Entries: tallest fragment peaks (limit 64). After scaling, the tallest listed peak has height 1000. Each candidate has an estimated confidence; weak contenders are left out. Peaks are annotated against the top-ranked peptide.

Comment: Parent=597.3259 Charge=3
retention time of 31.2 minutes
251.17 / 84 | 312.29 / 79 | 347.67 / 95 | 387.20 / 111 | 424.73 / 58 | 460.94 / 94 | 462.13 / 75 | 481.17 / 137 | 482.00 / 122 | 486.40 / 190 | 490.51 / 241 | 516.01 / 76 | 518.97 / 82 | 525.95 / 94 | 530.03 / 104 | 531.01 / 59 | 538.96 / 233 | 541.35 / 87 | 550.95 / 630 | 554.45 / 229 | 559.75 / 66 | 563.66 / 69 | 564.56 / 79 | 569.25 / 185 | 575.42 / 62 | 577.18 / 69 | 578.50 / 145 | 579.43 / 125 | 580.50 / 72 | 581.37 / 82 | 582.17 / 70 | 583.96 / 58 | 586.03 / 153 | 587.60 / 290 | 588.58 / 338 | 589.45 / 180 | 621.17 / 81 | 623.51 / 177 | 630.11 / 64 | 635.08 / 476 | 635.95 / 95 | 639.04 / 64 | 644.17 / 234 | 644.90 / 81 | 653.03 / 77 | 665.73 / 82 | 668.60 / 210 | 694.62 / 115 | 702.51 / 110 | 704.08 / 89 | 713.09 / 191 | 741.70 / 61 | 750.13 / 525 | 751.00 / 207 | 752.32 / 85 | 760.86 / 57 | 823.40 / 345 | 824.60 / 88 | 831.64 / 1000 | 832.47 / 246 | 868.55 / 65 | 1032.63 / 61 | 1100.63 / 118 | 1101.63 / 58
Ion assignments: 312.29 is y5++ | 387.20 is y3 | 486.40 is y4 | 554.45 is y10++ | 575.42 is b10-H2O++ | 623.51 is y5 | 653.03 is b11++ | 668.60 is y12++ | 694.62 is y6 | 702.51 is b12++ | 750.13 is y13++ | 752.32 is b13++ | 823.40 is y7 | 824.60 is y7 M+1 | 831.64 is y14++ | 868.55 is b7
Peptide call: KYYIDNAVEAHVVLR
Match confidence: 0.99
Modified residues: none; Calculated monoisotopic mass: 1788.9523 Da; Bond coverage: 11 of 14; Order not shown by the fragments: I4-D5, N6-A7, L14-R15

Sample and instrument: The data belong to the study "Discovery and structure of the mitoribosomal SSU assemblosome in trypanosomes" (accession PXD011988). The sample derives from Trypanosoma brucei brucei TREU927. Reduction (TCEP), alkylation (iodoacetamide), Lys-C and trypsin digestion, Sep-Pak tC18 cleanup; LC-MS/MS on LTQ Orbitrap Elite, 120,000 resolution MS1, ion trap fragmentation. Recorded for this sample: strain: TREU927; material: affinity-purified mitoribosomal small subunit assembly intermediate. Proteolysis was carried out with trypsin. The experiment used LTQ Orbitrap Elite as its mass spectrometer. Expect fragment mass errors of up to 0.5 m/z.